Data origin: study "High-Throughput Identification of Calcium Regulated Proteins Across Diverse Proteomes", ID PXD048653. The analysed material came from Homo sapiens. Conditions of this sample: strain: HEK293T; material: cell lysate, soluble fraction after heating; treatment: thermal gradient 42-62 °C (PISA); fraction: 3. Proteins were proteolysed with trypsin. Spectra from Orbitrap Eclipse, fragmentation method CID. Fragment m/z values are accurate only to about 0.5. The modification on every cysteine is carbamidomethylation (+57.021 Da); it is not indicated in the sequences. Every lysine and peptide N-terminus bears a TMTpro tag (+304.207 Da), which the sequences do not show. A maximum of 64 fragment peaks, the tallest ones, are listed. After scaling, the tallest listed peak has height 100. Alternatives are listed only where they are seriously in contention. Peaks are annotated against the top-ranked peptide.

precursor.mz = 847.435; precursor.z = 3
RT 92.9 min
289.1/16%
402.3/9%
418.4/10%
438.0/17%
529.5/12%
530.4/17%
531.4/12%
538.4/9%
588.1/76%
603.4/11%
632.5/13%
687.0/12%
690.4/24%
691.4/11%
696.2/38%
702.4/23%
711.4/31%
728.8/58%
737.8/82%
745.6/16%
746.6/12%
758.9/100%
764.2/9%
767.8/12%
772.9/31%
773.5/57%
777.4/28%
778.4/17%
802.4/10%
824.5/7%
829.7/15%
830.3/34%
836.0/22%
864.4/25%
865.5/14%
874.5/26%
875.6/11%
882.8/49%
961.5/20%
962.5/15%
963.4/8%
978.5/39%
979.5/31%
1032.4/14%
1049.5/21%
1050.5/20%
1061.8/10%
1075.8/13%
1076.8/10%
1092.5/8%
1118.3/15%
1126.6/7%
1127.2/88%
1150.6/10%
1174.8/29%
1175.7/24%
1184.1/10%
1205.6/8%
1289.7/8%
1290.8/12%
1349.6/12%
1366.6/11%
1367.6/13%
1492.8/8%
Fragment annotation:
mz,ion
289.1,y_2
402.3,y_3
530.4,y_4
690.4,y_5
777.4,y_6
864.4,y_7
978.5,y_8
1049.5,y_9
1150.6,y_10
1366.6,y_12
418.4,b_1
632.5,b_3
745.6,b_4
438.0,b_5++
1075.8,b_7
538.4,b_7++
588.1,b_8++
1289.7,b_9
696.2,b_10++
882.8,b_14++
1126.6,b_18++
1032.4,y_9-NH3
1349.6,y_12-NH3
687.0,b_10-H2O++
737.8,b_11-H2O++
772.9,b_12-H2O++
830.3,b_13-H2O++
961.5,b_6 or y_8-NH3
1174.8,b_8 or b_19-H2O++
691.4,y_5 13C
778.4,y_6 13C
865.5,y_7 13C
1076.8,b_7 13C
ID: ILTLESNVDTTANSSCQINR, 99%
Formula: C98[13C]7H179N29[15N]2O39S | Intensity explained: 51% | Bonds covered: 16 of 19 | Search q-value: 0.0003 | Protein's organism: Homo sapiens